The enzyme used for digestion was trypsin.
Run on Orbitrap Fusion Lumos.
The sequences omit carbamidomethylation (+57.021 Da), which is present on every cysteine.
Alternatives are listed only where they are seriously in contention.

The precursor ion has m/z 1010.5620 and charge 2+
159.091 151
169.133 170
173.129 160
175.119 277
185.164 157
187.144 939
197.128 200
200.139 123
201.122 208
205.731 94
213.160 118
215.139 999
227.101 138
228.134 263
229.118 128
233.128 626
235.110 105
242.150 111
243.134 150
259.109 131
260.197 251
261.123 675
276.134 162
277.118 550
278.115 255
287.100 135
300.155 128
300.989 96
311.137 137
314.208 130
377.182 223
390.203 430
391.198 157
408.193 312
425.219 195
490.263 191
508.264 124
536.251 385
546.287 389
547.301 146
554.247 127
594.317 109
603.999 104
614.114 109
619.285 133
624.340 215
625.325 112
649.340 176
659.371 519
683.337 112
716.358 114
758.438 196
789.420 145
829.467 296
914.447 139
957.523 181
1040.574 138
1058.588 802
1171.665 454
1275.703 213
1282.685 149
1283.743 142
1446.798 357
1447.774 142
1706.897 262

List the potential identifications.
1. TLVPYFQLTQAVLNGDLK, 0.99

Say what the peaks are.
ion	m/z
y2	260.197
y5	546.287
y6	659.371
y7	758.438
y8	829.467
y9	957.523
y10	1058.588
y11	1171.665
y13	1446.798
y15	1706.897
b2	215.139
b3	314.208
y10-H2O	1040.574
y12-NH3	1282.685
b2-H2O	197.128
a2	187.144
internal NGD	287.100
internal PYF	408.193
internal FQLT	490.263
internal PYFQ	536.251

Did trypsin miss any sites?
Missed sites: 0.

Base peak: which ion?
The m/z 215.139 peak is b2, meaning the first 2 residues (TL), charge 1+.

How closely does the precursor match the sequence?
m/z (calc) = 1010.5593; error = +2.7 ppm.

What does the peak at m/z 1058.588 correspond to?
Assignment for m/z 1058.588: y10, i.e. the last 10 residues (TQAVLNGDLK), charge 1+.